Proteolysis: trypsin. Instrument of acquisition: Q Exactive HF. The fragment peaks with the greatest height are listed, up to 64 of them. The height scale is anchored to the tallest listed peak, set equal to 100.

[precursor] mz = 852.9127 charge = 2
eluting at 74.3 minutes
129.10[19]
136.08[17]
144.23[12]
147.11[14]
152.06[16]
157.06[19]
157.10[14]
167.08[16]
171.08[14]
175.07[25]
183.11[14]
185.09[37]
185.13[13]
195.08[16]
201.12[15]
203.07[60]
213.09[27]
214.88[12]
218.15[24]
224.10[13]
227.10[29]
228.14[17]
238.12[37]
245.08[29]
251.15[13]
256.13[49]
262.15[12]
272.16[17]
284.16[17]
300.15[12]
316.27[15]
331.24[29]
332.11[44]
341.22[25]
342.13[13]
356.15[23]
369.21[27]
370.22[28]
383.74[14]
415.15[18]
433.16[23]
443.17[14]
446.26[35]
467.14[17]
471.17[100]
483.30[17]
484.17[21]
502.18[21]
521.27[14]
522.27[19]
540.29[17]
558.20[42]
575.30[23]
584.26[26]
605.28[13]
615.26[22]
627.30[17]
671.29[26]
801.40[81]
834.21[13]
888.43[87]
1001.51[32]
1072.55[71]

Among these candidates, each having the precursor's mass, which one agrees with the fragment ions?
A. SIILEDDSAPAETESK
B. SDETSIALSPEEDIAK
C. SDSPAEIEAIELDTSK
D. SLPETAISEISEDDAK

Best fit: B

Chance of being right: 99%
Annotation: y1-H2O (129.10), y1 (147.11), a2 (175.07), y2-NH3 (201.12), b2 (203.07), y2 (218.15), int. SIA (272.16), int. DIA (300.15), y3 (331.24), b3 (332.11), int. PEE (356.15), int. ALSP (369.21), b4-H2O (415.15), b4 (433.16), int. SPEE (443.17), y4 (446.26), int. PEED (471.17), b5-H2O (502.18), y5 (575.30), int. PEEDI (584.26), b6-H2O (615.26), y7 (801.40), y8 (888.43), y9 (1001.51), y10 (1072.55)